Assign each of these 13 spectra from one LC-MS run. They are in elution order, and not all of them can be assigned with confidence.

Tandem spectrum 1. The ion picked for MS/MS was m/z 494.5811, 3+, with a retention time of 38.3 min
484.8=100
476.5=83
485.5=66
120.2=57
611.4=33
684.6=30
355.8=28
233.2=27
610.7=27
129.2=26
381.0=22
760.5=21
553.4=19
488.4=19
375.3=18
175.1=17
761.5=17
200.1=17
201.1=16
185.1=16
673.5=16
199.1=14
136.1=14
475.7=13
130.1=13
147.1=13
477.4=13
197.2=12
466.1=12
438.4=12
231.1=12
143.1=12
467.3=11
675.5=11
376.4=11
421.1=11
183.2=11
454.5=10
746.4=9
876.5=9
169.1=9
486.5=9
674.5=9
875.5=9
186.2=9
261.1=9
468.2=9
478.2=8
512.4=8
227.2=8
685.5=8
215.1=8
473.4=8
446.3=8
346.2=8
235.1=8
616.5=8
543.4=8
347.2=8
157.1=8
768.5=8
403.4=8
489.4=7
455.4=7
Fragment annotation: 175.1 = y1 +R; 375.3 = y3 +SI; 488.4 = y4 +I; 616.5 = y5 +K; 673.5 = y6 +G; 760.5 = y7 +S; 381.0 = y7++; 875.5 = y8 +D; 438.4 = y8++; 553.4 = y10++ +DD; 684.6 = y12++ +FD; 157.1 = y1-H2O; 233.2 = a2; 120.2 = F immonium; 489.4 = y4 iso1; 674.5 = y6 iso1
Top candidate: LFDDDDSGKISIR with an M+1 precursor
Est. probability: 99%
Also possible: none
Cleavages seen: 9 of 12
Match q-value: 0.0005
Taxon: Exaiptasia diaphana

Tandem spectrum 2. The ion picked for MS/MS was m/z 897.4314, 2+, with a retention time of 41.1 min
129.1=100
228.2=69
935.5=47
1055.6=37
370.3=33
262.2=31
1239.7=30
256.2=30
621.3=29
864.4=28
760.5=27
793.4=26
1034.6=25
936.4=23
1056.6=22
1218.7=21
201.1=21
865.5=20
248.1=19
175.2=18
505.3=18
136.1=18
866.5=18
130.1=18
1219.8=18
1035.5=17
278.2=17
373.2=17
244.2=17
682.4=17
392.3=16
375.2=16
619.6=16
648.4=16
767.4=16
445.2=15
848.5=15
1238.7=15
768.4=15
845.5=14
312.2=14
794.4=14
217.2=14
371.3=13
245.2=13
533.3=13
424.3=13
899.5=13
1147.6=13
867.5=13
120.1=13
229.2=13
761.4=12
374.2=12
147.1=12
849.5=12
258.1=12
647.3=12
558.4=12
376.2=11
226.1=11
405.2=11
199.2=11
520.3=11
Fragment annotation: 147.1 = y1 +K; 405.2 = y3 +EE; 520.3 = y4 +D; 621.3 = y5 +T; 793.4 = y7 +GD; 864.4 = y8 +A; 935.5 = y9 +A; 1034.6 = y10 +V; 1147.6 = y11 +L; 256.2 = b2 +(+57.02)-VV; 370.3 = b3 +N; 533.3 = b4 +Y; 647.3 = b5 +N; 760.5 = b6 +L; 129.1 = a1; 228.2 = a2; 505.3 = a4; 136.1 = Y immonium; 761.4 = b6 iso1; 794.4 = y7 iso1; 936.4 = y9 iso1; 1035.5 = y10 iso1
Top candidate: (+57.02)-VVNYNLVAAGDTDEEK
Est. probability: 75%
Also possible: none

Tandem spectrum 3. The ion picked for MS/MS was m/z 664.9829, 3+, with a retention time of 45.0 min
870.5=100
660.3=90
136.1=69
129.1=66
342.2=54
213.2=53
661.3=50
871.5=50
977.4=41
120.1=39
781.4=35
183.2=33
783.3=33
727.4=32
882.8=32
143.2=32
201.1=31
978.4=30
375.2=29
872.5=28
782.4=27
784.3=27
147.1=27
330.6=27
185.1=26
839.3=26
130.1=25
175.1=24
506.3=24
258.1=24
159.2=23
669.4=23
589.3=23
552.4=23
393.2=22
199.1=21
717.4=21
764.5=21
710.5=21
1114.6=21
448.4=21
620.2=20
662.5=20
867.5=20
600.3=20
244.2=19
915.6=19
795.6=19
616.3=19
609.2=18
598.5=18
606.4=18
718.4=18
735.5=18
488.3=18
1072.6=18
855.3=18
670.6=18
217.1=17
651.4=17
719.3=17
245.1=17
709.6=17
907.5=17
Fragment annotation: 175.1 = y1 +R; 448.4 = y4 +DAS; 660.3 = y6 +PD; 870.5 = y8 +PL; 1114.6 = y10 +DE; 606.4 = y11++ +P; 781.4 = b7; 244.2 = y2-H2O; 258.1 = b2-H2O; 488.3 = b9-H2O++; 120.1 = a1; 661.3 = y6 iso1; 871.5 = y8 iso1
Top candidate: M(+15.99)QPPPTLPDEPLPDDASR with an M+1 precursor
Est. probability: 80%
Also possible: none

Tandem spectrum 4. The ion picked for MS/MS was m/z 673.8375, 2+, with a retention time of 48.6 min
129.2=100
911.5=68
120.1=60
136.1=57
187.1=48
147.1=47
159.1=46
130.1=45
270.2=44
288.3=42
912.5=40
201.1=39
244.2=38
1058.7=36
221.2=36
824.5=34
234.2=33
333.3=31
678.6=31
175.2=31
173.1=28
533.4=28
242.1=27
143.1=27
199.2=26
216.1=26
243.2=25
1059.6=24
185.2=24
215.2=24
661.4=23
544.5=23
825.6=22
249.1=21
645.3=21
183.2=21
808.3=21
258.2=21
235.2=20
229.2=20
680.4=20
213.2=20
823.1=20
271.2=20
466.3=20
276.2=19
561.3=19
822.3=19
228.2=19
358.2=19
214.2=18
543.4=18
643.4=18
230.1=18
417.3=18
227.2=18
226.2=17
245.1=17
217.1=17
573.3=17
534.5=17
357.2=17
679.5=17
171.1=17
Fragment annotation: 147.1 = y1 +K; 234.2 = y2 +S; 333.3 = y3 +V; 533.4 = y5 +SI; 661.4 = y6 +Q; 824.5 = y7 +Y; 911.5 = y8 +S; 1058.7 = y9 +F; 187.1 = b2 +DA; 288.3 = b3 +T; 129.2 = y1-H2O; 643.4 = y6-H2O; 270.2 = b3-H2O; 417.3 = b4-H2O; 159.1 = a2; 120.1 = F immonium; 136.1 = Y immonium; 825.6 = y7 iso1; 912.5 = y8 iso1; 1059.6 = y9 iso1
Top candidate: DATFSYQSIVSK with an M+1 precursor
Est. probability: 99%
Also possible: none
Cleavages seen: 9 of 11
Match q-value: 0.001
Taxon: Exaiptasia diaphana

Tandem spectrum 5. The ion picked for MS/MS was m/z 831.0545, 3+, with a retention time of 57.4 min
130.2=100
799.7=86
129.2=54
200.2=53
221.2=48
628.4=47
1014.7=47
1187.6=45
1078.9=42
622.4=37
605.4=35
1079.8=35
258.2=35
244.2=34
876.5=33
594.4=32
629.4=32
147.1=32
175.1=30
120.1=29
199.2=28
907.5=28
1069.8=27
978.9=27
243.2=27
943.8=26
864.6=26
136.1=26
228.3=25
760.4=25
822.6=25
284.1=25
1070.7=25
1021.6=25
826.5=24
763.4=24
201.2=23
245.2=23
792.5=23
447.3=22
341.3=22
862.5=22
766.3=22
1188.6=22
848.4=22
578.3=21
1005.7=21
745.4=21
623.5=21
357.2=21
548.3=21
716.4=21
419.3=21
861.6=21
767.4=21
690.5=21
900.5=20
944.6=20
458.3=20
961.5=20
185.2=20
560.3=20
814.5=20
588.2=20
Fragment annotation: 175.1 = y1 +R; 578.3 = y4 +DKC(+57.02); 792.5 = y6 +TI; 907.5 = y7 +D; 826.5 = y14++; 943.8 = y16++ +YA; 605.4 = b5; 900.5 = b16++; 1014.7 = b18++ +ID; 1078.9 = b19++ +K; 560.3 = y4-H2O; 588.2 = b5-NH3; 1005.7 = b18-H2O++; 221.2 = a2; 120.1 = F immonium; 136.1 = Y immonium
Top candidate: TFDQLYADAQTSEIDTIDKC(+57.02)R with an M+1 precursor
Est. probability: 65%
Also possible: none

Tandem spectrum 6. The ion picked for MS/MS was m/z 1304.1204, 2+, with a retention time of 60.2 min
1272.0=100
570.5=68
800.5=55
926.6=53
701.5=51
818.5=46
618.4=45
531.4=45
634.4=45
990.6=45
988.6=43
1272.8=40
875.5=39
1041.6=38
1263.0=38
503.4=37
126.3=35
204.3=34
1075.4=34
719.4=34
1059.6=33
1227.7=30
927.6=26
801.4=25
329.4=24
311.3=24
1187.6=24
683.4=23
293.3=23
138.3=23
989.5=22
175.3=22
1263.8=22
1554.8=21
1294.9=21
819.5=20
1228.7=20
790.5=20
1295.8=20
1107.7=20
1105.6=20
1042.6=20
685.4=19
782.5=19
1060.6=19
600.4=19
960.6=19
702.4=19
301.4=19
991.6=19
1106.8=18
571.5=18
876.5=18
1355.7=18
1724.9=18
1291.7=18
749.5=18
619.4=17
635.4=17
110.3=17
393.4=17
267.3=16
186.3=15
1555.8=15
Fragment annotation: 175.3 = y1 +R; 393.4 = y3 +AM(+15.99); 634.4 = y5 +QL; 749.5 = y6 +D; 990.6 = y8 +QL; 1105.6 = y9 +D; 1291.7 = y10 +W; 531.4 = b4; 618.4 = b5 +S; 719.4 = b6 +T; 818.5 = b7 +V; 875.5 = b8 +G; 988.6 = b9 +L; 1059.6 = b10 +A; 1187.6 = b11 +Q; 600.4 = b5-H2O; 800.5 = b7-H2O; 1041.6 = b10-H2O; 790.5 = a7; 960.6 = a9; 701.5 = b6-H2O or y11-H2O++; 1294.9 = precursor-H2O++; 110.3 = H immonium; 619.4 = b5 iso1; 635.4 = y5 iso1; 801.4 = b7-H2O iso1; 819.5 = b7 iso1; 876.5 = b8 iso1; 989.5 = b9 iso1; 991.6 = y8 iso1; 1042.6 = b10-H2O iso1; 1060.6 = b10 iso1
Top candidate: YTEHSTVGLAQQWDQLDQLAM(+15.99)R with an M+1 precursor
Est. probability: 99%
Also possible: none
Cleavages seen: 15 of 21
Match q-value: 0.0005
Taxon: Exaiptasia diaphana

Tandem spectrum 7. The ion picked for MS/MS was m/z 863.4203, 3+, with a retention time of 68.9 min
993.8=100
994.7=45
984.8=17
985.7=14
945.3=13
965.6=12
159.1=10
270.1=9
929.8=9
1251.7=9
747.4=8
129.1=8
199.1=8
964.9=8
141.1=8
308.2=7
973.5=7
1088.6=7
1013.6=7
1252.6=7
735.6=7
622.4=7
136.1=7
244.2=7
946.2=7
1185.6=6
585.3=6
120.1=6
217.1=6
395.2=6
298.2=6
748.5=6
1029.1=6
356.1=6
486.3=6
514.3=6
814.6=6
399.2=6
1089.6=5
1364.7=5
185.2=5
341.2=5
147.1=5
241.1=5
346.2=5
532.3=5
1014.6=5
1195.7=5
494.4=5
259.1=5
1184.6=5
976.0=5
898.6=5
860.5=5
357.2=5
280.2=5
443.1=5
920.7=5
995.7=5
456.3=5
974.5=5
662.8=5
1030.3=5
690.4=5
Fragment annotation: 147.1 = y1 +K; 341.2 = y2 +H(+57.02); 747.4 = y5 +YEN; 860.5 = y6 +L; 973.5 = y7 +L; 1088.6 = y8 +D; 1251.7 = y9 +Y; 1364.7 = y10 +L; 945.3 = y15++; 993.8 = y16++ +P; 1029.1 = y17++ +A; 159.1 = b2 +AS; 532.3 = b5 +EED; 129.1 = y1-H2O; 984.8 = y16-H2O++; 141.1 = b2-H2O; 270.1 = b3-H2O; 514.3 = b5-H2O; 585.3 = b6-H2O; 136.1 = Y immonium; 974.5 = y7 iso1; 1089.6 = y8 iso1; 1252.6 = y9 iso1
Top candidate: ASEEDAPPLSVQLYDLLYENH(+57.02)K
Est. probability: 75%
Also possible: none

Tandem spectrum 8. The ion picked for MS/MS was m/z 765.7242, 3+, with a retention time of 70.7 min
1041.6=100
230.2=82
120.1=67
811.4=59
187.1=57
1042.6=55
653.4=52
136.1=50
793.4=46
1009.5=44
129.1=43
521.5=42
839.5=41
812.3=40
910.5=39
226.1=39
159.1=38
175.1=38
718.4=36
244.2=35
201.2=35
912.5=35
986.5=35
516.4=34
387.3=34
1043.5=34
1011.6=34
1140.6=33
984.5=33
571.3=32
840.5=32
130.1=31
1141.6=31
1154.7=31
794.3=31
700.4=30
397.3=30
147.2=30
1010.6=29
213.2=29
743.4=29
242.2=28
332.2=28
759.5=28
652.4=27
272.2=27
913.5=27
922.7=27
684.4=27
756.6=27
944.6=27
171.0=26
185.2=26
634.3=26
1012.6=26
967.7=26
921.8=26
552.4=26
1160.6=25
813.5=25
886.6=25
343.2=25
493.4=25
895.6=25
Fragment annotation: 147.2 = y1 +K; 244.2 = y2 +P; 343.2 = y3 +V; 571.3 = y5 +DL; 743.4 = y12++; 910.5 = y15++ +YGD; 811.4 = b7; 756.6 = b12++; 129.1 = y1-H2O; 226.1 = y2-H2O; 652.4 = y6-H2O; 120.1 = F immonium; 136.1 = Y immonium; 159.1 = W immonium; 812.3 = b7 iso1
Top candidate: FKSLYGDRENDWNVDLVPK
Est. probability: 75%
Also possible: none

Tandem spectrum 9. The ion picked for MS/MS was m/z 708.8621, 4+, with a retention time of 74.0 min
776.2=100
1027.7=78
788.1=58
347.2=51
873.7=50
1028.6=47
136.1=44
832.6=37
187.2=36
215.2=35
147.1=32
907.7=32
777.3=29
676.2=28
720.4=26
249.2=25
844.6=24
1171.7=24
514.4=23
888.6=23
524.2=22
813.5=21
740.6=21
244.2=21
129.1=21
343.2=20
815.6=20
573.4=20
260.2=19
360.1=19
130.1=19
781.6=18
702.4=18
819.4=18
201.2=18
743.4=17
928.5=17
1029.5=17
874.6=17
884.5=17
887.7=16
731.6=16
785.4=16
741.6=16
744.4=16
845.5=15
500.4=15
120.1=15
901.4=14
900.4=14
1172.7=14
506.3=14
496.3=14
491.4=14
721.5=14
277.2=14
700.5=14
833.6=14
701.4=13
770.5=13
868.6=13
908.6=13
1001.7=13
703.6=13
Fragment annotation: 147.1 = y1 +K; 260.2 = y2 +L; 347.2 = y3 +S; 573.4 = y5 +LI; 702.4 = y6 +E; 815.6 = y7 +I; 1027.7 = y9 +PD; 514.4 = y9++; 676.2 = y12++ +EGH; 740.6 = y13++ +E; 776.2 = y14++ +A; 832.6 = y15++ +L; 1171.7 = y21++; 819.4 = y22+++ +I; 873.7 = y23+++ +Y; 215.2 = b2 +IT; 491.4 = b4 +YI; 720.4 = b6 +ND; 129.1 = y1-H2O; 187.2 = a2; 136.1 = Y immonium; 721.5 = b6 iso1; 1028.6 = y9 iso1
Top candidate: ITYINDLADQLAEEGHPDIELISLK and a sodium ion in place of a proton (+21.982 Da), position not fixed by the fragments
Est. probability: 90%
Also possible: none
Taxon: Exaiptasia diaphana

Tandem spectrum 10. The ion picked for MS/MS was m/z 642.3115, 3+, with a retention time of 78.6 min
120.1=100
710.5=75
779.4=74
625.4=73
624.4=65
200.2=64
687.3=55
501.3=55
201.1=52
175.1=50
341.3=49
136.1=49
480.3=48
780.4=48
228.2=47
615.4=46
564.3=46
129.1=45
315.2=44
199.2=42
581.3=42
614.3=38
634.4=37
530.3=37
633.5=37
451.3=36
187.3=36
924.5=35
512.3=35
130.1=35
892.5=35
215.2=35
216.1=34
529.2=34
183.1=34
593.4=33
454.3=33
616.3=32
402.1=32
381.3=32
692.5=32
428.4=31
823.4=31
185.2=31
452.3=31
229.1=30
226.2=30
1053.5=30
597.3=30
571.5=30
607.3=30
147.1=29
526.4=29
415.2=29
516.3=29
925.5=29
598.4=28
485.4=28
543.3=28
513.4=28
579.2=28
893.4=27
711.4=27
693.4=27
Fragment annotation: 175.1 = y1 +R; 451.3 = y3 +FE; 564.3 = y4 +L; 692.5 = y5 +Q; 779.4 = y6 +S; 892.5 = y7 +L; 501.3 = b4; 687.3 = b6 +DA; 315.2 = a2; 402.1 = a3; 120.1 = F immonium; 780.4 = y6 iso1
Top candidate: (+57.02)-WVSADAVSC(+57.02)LSQLFER
Est. probability: 70%
Also possible: none

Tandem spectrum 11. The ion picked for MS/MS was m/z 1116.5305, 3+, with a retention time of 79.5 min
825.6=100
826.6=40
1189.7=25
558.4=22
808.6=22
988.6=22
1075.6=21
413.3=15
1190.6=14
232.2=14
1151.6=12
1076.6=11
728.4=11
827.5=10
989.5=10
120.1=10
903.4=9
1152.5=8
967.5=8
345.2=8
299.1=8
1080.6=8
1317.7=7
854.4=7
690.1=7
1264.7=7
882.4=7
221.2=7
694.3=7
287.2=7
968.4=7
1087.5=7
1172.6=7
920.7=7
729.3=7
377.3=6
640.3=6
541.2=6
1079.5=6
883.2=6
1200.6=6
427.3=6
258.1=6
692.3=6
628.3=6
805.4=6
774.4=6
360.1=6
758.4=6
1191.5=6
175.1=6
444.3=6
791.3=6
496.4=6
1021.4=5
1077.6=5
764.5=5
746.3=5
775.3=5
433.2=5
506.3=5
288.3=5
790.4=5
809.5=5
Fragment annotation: 175.1 = y1 +R; 232.2 = y2 +G; 345.2 = y3 +I; 444.3 = y4 +V; 558.4 = y5 +N; 728.4 = y7 +GI; 825.6 = y8 +P; 413.3 = y8++; 988.6 = y9 +Y; 1075.6 = y10 +S; 1189.7 = y11 +N; 1317.7 = y12 +Q; 808.6 = y15++ +PSN; 377.3 = b3 +TFQ; 506.3 = b4 +E; 1079.5 = b18++; 427.3 = y4-NH3; 1172.6 = y11-NH3; 692.3 = b6-H2O; 805.4 = b7-H2O; 221.2 = a2; 120.1 = F immonium; 729.3 = y7 iso1; 826.6 = y8 iso1; 989.5 = y9 iso1; 1076.6 = y10 iso1; 1190.6 = y11 iso1
Top candidate: TFQEFGLDTWTEEFPSNQNSYPGINVIGR with an M+1 precursor
Est. probability: 95%
Also possible: none
Cleavages seen: 14 of 28
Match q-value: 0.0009

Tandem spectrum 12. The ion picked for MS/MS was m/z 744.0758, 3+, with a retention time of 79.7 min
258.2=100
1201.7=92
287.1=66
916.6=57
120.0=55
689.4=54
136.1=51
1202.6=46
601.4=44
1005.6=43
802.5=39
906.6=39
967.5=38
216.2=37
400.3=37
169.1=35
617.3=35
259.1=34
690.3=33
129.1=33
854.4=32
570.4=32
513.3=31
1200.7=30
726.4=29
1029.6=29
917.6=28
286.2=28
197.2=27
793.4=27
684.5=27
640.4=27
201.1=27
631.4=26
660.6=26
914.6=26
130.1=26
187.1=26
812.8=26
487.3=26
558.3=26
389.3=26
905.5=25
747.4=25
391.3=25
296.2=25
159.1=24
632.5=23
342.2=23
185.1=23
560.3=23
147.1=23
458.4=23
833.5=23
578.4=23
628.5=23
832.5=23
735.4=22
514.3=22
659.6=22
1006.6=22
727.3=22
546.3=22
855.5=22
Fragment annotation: 147.1 = y1 +K; 689.4 = y7; 802.5 = y8 +L; 916.6 = y9 +N; 1029.6 = y10 +L; 216.2 = b2 +SQ; 287.1 = b3 +A; 400.3 = b4 +L; 513.3 = b5 +I; 570.4 = b6 +G; 1200.7 = b12; 906.6 = b18++; 129.1 = y1-H2O; 187.1 = y2-NH3; 286.2 = y3-NH3; 136.1 = Y immonium; 917.6 = y9 iso1
Top candidate: SQALIGPYVEAALNLGTIDVGK with an M+1 precursor
Est. probability: 99%
Also possible: none
Cleavages seen: 11 of 21
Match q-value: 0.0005
Taxon: Exaiptasia diaphana

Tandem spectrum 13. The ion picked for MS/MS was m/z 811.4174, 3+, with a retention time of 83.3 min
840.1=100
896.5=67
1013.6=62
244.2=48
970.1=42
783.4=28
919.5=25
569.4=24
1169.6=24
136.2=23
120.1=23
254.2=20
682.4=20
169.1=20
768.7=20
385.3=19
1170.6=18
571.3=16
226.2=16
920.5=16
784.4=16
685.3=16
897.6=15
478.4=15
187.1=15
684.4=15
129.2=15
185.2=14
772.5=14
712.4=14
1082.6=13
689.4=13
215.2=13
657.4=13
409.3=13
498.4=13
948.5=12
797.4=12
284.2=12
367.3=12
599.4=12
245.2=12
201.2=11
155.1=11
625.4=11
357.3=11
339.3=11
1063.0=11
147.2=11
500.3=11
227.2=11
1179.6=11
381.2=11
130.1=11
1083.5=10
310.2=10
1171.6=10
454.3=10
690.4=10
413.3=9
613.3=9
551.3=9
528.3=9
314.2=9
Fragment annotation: 147.2 = y1 +K; 244.2 = y2 +P; 357.3 = y3 +I; 657.4 = y6 +AND; 772.5 = y7 +D; 919.5 = y8 +F; 1082.6 = y9 +Y; 1169.6 = y10 +S; 768.7 = y14++; 215.2 = b2 +VD; 528.3 = b5 +PSE; 599.4 = b6 +A; 712.4 = b7 +L; 783.4 = b8 +A; 896.5 = b9 +I; 129.2 = y1-H2O; 226.2 = y2-H2O; 339.3 = y3-H2O; 454.3 = y4-H2O; 381.2 = b4-H2O; 187.1 = a2; 284.2 = a3; 500.3 = a5; 571.3 = a6; 684.4 = a7; 120.1 = F immonium; 136.2 = Y immonium; 784.4 = b8 iso1; 897.6 = b9 iso1; 920.5 = y8 iso1; 1083.5 = y9 iso1; 1170.6 = y10 iso1
Top candidate: VDPSEALAIPGVISYFDANDIPK with an M+1 precursor
Est. probability: 99%
Also possible: none
Cleavages seen: 14 of 22
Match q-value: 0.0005

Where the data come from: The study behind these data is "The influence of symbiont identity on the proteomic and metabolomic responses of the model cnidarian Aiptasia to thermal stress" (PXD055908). Sample species: Exaiptasia diaphana. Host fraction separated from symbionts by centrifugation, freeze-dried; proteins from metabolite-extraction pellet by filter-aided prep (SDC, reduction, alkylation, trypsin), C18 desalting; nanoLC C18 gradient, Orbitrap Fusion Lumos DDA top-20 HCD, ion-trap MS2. The sample: material: host tissue fraction (symbionts removed). Proteins were cut into peptides with trypsin. Data were collected with HCD fragmentation on Orbitrap Fusion Lumos. Low-resolution MS/MS; allow 0.5 m/z on fragment masses.